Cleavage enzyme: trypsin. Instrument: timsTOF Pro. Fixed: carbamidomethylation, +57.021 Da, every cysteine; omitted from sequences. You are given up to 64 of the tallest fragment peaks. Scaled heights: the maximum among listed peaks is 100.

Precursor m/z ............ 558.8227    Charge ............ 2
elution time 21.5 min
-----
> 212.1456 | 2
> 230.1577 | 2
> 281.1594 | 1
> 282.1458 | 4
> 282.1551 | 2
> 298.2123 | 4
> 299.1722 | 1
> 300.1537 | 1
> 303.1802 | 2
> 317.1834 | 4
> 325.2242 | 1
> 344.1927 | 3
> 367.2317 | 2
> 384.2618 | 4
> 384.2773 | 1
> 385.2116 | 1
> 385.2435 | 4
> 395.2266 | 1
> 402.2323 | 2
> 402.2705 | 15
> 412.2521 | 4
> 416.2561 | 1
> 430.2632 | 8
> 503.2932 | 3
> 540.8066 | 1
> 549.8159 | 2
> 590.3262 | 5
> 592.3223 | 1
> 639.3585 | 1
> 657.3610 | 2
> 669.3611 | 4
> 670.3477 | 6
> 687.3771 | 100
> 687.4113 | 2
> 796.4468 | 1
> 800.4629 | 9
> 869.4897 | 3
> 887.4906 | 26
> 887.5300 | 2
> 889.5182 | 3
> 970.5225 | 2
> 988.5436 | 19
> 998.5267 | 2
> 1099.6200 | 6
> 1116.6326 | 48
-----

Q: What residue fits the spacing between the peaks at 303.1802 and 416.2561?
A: The spacing comes out at 113.0759. That corresponds to leucine or isoleucine (L/I), residue mass 113.0841.

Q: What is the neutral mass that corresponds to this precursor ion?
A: 1115.631 Da, found by subtracting 1.00728 from the m/z and multiplying the difference by 2.

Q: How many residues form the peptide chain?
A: Its length is 10 residues.

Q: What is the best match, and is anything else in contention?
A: KTSIPSSLQR
Confidence in the match: near certain, 99%
Other contenders: none

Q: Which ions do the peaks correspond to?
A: 299.17 (b3-18); 300.15 (b3-17); 303.18 (y2); 317.18 (b3); 344.19 (y6^2+); 402.27 (a4); 412.25 (b4-18); 416.26 (y3); 430.26 (b4); 503.29 (y4); 549.82 (prec-18^2+); 590.33 (y5); 669.36 (y6-18); 670.35 (y6-17); 687.38 (y6); 796.45 (b8-18); 800.46 (y7); 869.49 (y8-18); 887.49 (y8); 970.52 (y9-18); 988.54 (y9); 1116.63 (prec)

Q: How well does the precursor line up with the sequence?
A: Using the theoretical m/z of 558.8222, one obtains an error of +0.9 ppm.

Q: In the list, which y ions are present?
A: y2, y3, y4, y5, y6, y7, y8 and y9.

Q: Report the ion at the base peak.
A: The ion observed at m/z 687.3771 is y6. It represents the last 6 residues (PSSLQR), charge 1+.